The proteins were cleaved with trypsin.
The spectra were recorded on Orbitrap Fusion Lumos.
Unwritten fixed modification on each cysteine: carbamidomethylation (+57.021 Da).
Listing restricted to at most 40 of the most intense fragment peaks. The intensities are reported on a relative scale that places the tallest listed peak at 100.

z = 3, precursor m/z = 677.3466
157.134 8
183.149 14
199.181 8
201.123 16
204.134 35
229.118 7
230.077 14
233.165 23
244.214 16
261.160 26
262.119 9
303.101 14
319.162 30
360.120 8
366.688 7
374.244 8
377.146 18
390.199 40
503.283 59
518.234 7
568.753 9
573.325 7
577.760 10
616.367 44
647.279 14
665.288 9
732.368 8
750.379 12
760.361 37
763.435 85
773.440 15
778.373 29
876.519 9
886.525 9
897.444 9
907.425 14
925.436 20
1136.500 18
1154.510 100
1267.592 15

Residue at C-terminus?
Lysine, symbol K.

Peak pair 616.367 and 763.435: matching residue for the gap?
Here the gap is 147.068, a match for phenylalanine (F) with its residue mass of 147.068.

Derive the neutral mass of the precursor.
2029.018 Da, which is the difference m/z − 1.00728 multiplied by 3.

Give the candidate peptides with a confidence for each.
ESYREIFNDIFLLADGK
Conf.: confident

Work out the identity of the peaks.
204.134 = y2 | 319.162 = y3 | 390.199 = y4 | 503.283 = y5 | 616.367 = y6 | 763.435 = y7 | 876.519 = y8 | 665.288 = b5 | 778.373 = b6 | 925.436 = b7 | 1154.510 = b9 | 577.760 = b9(2+) | 1267.592 = b10 | 518.234 = b4-18 | 647.279 = b5-18 | 760.361 = b6-18 | 907.425 = b7-18 | 1136.500 = b9-18 | 568.753 = b9-18(2+) | 750.379 = a6 | 897.444 = a7 | 201.123 = internal-DI-28 | 229.118 = internal-DI | 230.077 = internal-ND | 233.165 = internal-IF-28 | 261.160 = internal-IF | 262.119 = internal-FN | 374.244 = internal-IFL | 377.146 = internal-FND

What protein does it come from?
EF-hand calcium-binding domain containing protein (EHI_173470, C4M6I6), residues 42 to 58.

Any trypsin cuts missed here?
Number missed: 1, directly after R4.

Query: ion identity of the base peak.
What appears at m/z 1154.510 is b9, namely the first 9 residues (ESYREIFND), charge 1+.